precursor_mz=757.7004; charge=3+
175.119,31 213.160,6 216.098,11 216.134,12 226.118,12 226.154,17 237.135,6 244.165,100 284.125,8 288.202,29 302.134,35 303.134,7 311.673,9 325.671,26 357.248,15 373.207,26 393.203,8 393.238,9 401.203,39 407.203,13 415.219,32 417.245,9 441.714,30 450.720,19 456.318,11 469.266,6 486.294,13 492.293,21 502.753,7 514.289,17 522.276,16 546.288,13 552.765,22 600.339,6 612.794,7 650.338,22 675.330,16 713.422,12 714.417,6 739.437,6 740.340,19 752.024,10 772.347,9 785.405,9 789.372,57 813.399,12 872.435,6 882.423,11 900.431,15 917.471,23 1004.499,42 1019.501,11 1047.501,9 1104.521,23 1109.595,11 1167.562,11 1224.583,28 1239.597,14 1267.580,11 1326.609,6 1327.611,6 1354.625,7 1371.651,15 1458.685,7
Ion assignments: 175.12 y1 +R, 288.20 y2 +L, 417.25 y3 +E, 546.29 y4 +E, 675.33 y5 +E, 789.37 y6 +N, 917.47 y7 +K, 1004.50 y8 +S, 502.75 y8²⁺, 1167.56 y9 +Y, 1224.58 y10 +G, 612.79 y10²⁺, 1371.65 y11 +F, 1458.69 y12 +S, 393.24 b3 +RVH, 522.28 b4 +E, 650.34 b5 +Q, 325.67 b5²⁺, 813.40 b6 +Y, 407.20 b6²⁺, 900.43 b7 +S, 450.72 b7²⁺, 1047.50 b8 +F, 1104.52 b9 +G, 552.77 b9²⁺, 1267.58 b10 +Y, 1354.63 b11 +S, 772.35 y6-NH3, 882.42 b7-H2O, 441.71 b7-H2O²⁺, 785.41 a6, 872.44 a7, 1019.50 a8, 1239.60 a10, 752.02 precursor-NH3³⁺, 216.13 int(SK), 237.14 int(VH)
Best match: RVHEQYSFGYSKNEEELR
ID confidence: confident
Modifications: none
Share of listed intensity explained: 57%
Bond coverage: 15 of 17
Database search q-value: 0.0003
Protein: Phospholipid:diacylglycerol acyltransferase (LRO1, P40345)
Position in protein: 482-499
Protein's organism: Saccharomyces cerevisiae
Neutral mass: 2270.079 Da
Order not shown by the fragments: R1-H3

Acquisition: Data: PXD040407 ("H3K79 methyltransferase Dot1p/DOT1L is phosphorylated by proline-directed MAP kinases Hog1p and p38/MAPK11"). The sample was obtained from Saccharomyces cerevisiae. Recorded for this sample: material: purified Dot1p protein (gel band). Digestion was done with trypsin. The mass spectrometer used for acquisition was Q Exactive HF.